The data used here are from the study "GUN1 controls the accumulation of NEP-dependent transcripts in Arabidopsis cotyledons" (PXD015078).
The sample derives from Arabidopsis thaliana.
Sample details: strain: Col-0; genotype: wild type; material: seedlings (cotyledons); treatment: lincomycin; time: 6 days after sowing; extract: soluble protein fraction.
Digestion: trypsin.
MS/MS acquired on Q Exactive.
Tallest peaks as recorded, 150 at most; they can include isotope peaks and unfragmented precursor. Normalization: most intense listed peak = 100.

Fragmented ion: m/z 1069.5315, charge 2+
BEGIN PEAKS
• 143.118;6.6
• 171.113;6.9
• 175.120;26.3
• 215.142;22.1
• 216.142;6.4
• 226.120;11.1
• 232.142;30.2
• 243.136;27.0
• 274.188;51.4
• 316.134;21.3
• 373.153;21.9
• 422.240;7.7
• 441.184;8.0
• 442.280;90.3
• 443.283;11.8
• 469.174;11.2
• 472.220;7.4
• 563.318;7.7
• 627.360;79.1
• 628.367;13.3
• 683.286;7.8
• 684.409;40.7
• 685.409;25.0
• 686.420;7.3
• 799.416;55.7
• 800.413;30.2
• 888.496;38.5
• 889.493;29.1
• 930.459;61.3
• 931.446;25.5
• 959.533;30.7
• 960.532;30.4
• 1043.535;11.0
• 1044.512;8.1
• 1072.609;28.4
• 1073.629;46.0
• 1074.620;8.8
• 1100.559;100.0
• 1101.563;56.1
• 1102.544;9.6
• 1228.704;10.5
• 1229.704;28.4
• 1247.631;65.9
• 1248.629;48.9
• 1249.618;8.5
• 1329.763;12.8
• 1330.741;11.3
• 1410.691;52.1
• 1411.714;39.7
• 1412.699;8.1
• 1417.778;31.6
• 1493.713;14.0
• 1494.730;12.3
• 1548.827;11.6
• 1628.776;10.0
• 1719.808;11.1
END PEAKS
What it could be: {"ELIGPAM[Oxidation]YFGLMGDGQPIGR": "99%"}
Chemical formula: C95H148N24O28S2 | Monoisotopic mass: 2137.0336 Da | Bonds covered: 12 of 19 | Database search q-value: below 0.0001 | Stretches of unproven order: E1-L2, I3-P5, A6-M7, G13-D14, G15-Q16, P17-I18
Peak assignments: 143.12 IG-CO internal, 171.11 IG internal, 175.12 y1, 215.14 a2, 226.12 QP internal, 232.14 y2, 243.14 b2, 316.13 PAM[Oxidation] internal, 442.28 y4, 443.28 y4 M+1, 563.32 b6-H2O, 627.36 y6, 628.37 y6 M+1, 683.29 PAM[Oxidation]YFG internal, 799.42 y8, 800.41 y8 M+1, 930.46 y9, 1043.54 y10, 1100.56 y11, 1101.56 y11 M+1, 1247.63 y12, 1248.63 y12 M+1, 1410.69 y13, 1628.78 y15